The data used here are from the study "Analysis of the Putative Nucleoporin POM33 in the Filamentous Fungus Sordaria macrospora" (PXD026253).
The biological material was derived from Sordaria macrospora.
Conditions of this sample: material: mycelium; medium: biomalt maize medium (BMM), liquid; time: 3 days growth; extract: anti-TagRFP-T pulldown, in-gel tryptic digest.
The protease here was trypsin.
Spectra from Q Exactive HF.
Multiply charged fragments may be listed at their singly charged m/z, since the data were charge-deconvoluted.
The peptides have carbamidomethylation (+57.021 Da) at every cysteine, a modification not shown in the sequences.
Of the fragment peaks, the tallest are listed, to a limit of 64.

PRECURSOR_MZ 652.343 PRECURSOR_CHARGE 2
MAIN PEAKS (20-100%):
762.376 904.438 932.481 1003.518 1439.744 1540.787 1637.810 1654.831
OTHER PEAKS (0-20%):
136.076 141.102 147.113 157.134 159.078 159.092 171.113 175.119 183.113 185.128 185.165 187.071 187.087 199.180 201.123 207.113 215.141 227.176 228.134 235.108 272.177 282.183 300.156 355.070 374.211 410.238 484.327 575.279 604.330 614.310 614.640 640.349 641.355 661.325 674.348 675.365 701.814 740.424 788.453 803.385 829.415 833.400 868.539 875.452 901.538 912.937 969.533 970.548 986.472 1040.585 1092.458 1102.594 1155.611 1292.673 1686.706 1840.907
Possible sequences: {"ASDELIAESLQK": "90%"}
Cleavages seen: 6 of 11
Source protein: Uncharacterized protein (SMACR_02309, A0A8S8ZVT0)
Position in protein: 581-592
Species: Sordaria macrospora
Annotated peaks: 147.113: y1, 604.330: y5, 675.365: y6, 788.453: y7, 901.538: y8, 159.078: b2